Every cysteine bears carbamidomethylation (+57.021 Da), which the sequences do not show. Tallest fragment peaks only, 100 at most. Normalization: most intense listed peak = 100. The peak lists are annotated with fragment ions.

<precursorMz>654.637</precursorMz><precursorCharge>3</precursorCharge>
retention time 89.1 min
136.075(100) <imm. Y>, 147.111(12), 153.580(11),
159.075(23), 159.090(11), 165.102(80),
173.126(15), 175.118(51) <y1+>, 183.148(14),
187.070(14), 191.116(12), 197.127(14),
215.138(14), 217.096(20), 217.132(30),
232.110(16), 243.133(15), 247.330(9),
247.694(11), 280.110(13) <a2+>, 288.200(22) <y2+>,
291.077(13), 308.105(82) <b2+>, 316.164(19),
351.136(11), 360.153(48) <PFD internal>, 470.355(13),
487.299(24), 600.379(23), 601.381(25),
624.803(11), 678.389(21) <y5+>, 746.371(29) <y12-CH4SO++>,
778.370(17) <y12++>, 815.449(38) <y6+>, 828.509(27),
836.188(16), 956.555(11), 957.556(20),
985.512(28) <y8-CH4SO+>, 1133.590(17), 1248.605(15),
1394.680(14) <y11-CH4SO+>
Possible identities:
1. FCVPFDFSM[Oxidation]HNYLLR (90%)
Mods: oxidation on M9 | Matched intensity: 45% | Organism: Nitrospira moscoviensis | Neutral mass: 1960.889 Da

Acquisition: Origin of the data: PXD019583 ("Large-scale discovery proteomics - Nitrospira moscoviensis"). This one is from Nitrospira moscoviensis. Deep discovery proteomics of the nitrite-oxidizing bacterium Nitrospira moscoviensis grown on nitrite in a membrane bioreactor, to confirm expression of a genome-scale metabolic model. A soluble/whole-cell protein digest was split into 8 high pH reversed-phase fractions, and a membrane protein fraction was digested with five protease schemes; each was injected in duplicate. Sample conditions: run type: fraction series; strain: M-1; genome: NZ_CP011801.1; material: cells; medium: NOB mineral salts medium with nitrite; setting: membrane bioreactor, steady state; extract: soluble protein fraction, high pH reversed-phase fractionated; fraction: high pH fraction 8. Digestion enzyme: trypsin. Instrument for these spectra: Q Exactive.